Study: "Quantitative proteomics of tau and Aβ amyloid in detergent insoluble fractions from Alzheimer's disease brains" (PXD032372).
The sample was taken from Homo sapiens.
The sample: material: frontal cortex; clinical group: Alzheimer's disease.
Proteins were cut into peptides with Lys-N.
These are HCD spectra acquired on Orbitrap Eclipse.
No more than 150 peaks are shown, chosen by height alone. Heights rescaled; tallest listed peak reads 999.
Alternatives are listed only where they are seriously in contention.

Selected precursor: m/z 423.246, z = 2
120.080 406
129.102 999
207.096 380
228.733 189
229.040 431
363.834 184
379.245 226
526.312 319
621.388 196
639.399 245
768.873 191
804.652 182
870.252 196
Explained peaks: 120.080 is F immonium; 207.096 is y2; 526.312 is b4; 639.399 is b5; 379.245 is b3; 621.388 is b5-H2O
Peptide candidates:
  KHLFLTS (confidence 0.98)
Intensity explained: 43% | Backbone bonds with an ion: 3 of 6 | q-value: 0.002 | Protein: Obg-like ATPase 1 (OLA1, Q9NTK5) | Observed mass: 844.477 Da | Stretches of unproven order: K1-L3, T6-S7